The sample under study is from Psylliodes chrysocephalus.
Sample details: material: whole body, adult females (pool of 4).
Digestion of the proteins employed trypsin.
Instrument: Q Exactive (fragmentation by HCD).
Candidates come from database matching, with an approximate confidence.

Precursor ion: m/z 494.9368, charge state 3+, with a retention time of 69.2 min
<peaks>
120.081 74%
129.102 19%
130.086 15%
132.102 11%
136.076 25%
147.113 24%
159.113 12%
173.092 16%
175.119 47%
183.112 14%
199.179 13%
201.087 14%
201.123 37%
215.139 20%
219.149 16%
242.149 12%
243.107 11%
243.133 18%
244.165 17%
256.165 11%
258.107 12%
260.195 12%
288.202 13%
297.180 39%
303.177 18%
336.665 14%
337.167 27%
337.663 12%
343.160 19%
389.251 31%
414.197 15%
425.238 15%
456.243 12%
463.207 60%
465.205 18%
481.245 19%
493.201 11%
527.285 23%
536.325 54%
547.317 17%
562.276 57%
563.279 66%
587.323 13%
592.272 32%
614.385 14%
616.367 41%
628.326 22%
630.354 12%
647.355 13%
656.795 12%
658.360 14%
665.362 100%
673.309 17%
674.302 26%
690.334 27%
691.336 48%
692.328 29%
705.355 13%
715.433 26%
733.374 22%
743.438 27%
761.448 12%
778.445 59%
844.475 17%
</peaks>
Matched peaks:
| m/z | ion |
|---|---|
| 175.12 | y1 +R |
| 288.20 | y2 +L |
| 389.25 | y3 +T |
| 536.33 | y4 +F |
| 665.36 | y5 +E |
| 778.45 | y6 +L |
| 592.27 | b5 |
| 705.36 | b6 +L |
| 647.36 | y5-H2O |
| 159.11 | a2 |
| 493.20 | int SYNQ |
| 120.08 | Imm-F |
| 136.08 | Imm-Y |
Matches: {"VSYNQLLEFTLR": "firm, 99%"}
Molecular formula: C68H107N17O20
Monoisotopic mass: 1481.7878 Da
Precursor mass error: +0.5 ppm
Explained intensity: 30%
Backbone bonds with an ion: 7 of 11
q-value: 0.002
Protein match: Laminin subunit gamma-1 (PSYICH_LOCUS1094, A0A9P0G280)
Residues: 564-575
Taxon: Psylliodes chrysocephalus
Precursor neutral mass: 1481.789 Da
Further peaks fit a co-eluting peptide: AEAAIAIEVGEALVK/3 at m/z 495.28, with y1 147.11, b2 201.09, b4 343.16, b5 456.24, b6 527.29, y6 616.37, y7 715.43, y8 844.48